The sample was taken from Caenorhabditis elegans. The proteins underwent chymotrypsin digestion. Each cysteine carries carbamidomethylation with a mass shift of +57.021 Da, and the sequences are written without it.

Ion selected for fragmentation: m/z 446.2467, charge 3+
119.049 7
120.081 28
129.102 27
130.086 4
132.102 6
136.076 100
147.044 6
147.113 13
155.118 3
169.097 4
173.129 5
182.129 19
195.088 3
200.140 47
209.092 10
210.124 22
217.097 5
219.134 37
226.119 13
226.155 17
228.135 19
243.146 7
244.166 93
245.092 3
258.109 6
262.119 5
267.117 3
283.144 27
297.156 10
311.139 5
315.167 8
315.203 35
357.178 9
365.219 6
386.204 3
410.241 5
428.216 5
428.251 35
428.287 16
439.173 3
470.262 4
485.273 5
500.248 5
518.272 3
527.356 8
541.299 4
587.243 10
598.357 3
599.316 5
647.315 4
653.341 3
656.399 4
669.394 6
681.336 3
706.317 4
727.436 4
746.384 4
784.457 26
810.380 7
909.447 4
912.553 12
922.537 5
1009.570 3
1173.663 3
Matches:
#1 YFNKGAEVIAPK (confidence 99%)
Modifications: none
Mass error: -0.3 ppm
Bond coverage: 11 of 11
From protein: Glutamate dehydrogenase (gdh-1, Q23621)
Position in protein: 50-61
Species: Caenorhabditis elegans
Cleavage: one end was not made by the enzyme
Residues whose order the peaks leave open: none
Fragment annotation:
147.113	y1
244.166	y2
315.203	y3
428.287	y4
527.356	y5
656.399	y6
727.436	y7
784.457	y8
912.553	y9
1173.663	y11
311.139	b2
681.336	b6
810.380	b7
909.447	b8
129.102	y1-H2O
130.086	y1-NH3
226.155	y2-H2O
1009.570	y10-NH3
283.144	a2
653.341	a6
169.097	int. AP
243.146	int. NK
258.109	int. GAE
262.119	int. FN
357.178	int. GAEV
386.204	int. KGAE
120.081	immonium F
136.076	immonium Y